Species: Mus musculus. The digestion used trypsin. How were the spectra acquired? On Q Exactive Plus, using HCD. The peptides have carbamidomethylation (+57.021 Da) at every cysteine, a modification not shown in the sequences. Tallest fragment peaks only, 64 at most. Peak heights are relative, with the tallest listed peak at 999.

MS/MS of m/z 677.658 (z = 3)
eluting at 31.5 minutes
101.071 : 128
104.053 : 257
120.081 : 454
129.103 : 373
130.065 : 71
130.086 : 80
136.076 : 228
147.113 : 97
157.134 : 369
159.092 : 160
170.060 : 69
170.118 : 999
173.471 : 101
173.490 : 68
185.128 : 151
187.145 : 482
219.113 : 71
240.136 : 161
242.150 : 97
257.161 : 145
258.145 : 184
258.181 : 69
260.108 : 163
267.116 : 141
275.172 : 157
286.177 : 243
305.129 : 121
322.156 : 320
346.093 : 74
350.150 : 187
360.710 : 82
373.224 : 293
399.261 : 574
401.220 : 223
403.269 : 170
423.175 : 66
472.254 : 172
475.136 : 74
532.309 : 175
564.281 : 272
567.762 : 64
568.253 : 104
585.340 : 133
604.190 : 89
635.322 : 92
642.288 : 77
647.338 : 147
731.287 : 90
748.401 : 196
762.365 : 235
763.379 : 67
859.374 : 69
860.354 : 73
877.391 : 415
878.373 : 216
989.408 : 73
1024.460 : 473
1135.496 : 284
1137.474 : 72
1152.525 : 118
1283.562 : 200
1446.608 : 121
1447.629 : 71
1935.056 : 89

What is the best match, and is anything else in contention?
LAK[+86.0368]WYMQFDDDEKQK
How sure: probable, 90%

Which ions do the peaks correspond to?
101.071 immonium Q; 104.053 immonium M; 120.081 immonium F; 129.103 y1-18; 130.086 y1-17; 136.076 immonium Y; 147.113 y1; 157.134 a2; 159.092 immonium W; 185.128 b2; 257.161 y2-18; 258.145 y2-17; 258.181 AK[+86.0368]-28 internal; 260.108 MQ internal; 275.172 y2; 286.177 AK[+86.0368] internal; 322.156 WY-28 internal; 350.150 WY internal; 373.224 K[+86.0368]W-28 internal; 399.261 b3; 401.220 K[+86.0368]W internal; 403.269 y3; 472.254 AK[+86.0368]W internal; 532.309 y4; 564.281 K[+86.0368]WY internal; 567.762 y9-18^2; 568.253 y9-17^2; 585.340 b4; 635.322 AK[+86.0368]WY internal; 642.288 y10^2; 647.338 y5; 748.401 b5; 762.365 y6; 859.374 y7-18; 877.391 y7; 1024.460 y8; 1135.496 y9-17; 1152.525 y9; 1283.562 y10

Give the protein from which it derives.
AP-2 complex subunit sigma (Ap2s1, P62743), residues 16 to 30.